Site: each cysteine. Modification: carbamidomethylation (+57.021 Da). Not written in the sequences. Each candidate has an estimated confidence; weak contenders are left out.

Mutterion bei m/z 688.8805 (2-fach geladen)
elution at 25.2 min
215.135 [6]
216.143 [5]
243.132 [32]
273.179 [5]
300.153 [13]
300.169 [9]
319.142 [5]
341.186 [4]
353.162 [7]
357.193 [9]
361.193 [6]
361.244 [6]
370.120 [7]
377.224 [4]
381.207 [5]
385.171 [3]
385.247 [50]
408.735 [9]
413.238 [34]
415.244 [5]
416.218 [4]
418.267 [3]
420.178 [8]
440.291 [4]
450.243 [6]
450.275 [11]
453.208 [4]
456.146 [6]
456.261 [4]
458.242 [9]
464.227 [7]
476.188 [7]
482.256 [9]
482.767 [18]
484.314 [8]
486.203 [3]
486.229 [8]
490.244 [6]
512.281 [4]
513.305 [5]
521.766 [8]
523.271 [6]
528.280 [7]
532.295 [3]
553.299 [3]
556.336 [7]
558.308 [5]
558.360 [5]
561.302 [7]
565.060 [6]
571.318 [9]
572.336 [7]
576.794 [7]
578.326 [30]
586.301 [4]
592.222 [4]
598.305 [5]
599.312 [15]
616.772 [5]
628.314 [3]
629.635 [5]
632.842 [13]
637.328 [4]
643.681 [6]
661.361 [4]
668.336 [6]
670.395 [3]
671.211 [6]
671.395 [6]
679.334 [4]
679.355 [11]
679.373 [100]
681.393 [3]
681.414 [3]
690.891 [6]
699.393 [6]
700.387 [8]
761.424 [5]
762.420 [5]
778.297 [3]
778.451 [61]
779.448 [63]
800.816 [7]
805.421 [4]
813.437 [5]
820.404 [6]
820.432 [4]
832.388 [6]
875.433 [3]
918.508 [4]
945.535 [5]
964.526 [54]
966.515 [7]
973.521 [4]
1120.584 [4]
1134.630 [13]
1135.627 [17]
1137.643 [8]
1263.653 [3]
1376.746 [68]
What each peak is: 450.275 y3; 578.326 y4; 679.373 y5; 778.451 y6; 964.526 y7; 482.767 y7²⁺; 1134.630 y9; 1263.653 y10; 243.132 b2; 300.153 b3; 413.238 b4; 599.312 b5; 561.302 y4-NH3; 661.361 y5-H2O; 761.424 y6-NH3; 381.207 y6-NH3²⁺; 215.135 a2; 571.318 a5; 1376.746 precursor; 357.193 internal GLW; 456.261 internal GLWV; 1135.627 y9+i
Possible peptides:
1. LEGLWVTQW[Trp->Kynurenin]LK (fairly high)
Modified residues: oxidation to kynurenine on W9 | Formula: C66H101N15O17 | Bond coverage: 8 of 10 | Protein: enoyl-[acyl-carrier-protein] reductase (Amuc_1190, B2URD0) | Residues: 264-274 | Protein's organism: Akkermansia muciniphila | Observed mass: 1375.746 Da | Order not fixed by the main ion series: W9-K11

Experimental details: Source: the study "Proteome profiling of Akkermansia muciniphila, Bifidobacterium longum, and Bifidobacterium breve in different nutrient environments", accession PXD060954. The origin of the sample is Akkermansia muciniphila ATCC BAA-835. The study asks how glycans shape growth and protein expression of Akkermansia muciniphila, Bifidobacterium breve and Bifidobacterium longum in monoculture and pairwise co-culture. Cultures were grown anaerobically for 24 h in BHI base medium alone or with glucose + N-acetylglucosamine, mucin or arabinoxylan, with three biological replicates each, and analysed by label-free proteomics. Experimental condition: strain: ATCC BAA-835; treatment: monoculture; medium: BHI base medium; material: cell pellet; time: 24 h. Peptides were generated by digestion with trypsin. The instrument was timsTOF Pro.